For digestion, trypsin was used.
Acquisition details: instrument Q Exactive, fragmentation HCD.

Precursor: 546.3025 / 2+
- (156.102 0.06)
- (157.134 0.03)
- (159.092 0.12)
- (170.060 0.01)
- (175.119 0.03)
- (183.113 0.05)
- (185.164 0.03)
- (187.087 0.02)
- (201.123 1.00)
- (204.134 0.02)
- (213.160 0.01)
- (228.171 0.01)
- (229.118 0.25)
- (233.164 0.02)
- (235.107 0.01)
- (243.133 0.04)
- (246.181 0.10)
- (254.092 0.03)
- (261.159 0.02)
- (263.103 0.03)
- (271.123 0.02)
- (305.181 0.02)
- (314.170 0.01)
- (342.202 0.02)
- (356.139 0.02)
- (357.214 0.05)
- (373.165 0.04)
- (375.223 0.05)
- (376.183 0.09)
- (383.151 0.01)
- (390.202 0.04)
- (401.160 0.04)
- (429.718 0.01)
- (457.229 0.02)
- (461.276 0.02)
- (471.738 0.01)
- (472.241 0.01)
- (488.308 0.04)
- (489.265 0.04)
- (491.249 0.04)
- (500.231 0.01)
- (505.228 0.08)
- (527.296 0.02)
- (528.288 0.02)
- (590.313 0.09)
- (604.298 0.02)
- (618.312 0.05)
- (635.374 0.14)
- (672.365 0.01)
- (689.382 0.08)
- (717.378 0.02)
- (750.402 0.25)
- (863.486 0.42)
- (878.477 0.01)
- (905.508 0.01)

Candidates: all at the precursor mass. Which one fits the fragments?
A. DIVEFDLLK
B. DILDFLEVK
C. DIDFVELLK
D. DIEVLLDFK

B, which is DILDFLEVK.

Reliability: 0.99
Annotation: 201.123 (a2); 228.171 (y2-H2O); 229.118 (b2); 233.164 (internal FL-CO); 235.107 (internal DF-CO); 243.133 (internal LE); 246.181 (y2); 261.159 (internal FL); 263.103 (internal DF); 342.202 (b3); 357.214 (y3-H2O); 375.223 (y3); 376.183 (internal LDF); 390.202 (internal FLE); 457.229 (b4); 488.308 (y4); 505.228 (internal DFLE); 604.298 (b5); 635.374 (y5); 689.382 (a6); 717.378 (b6); 750.402 (y6); 863.486 (y7)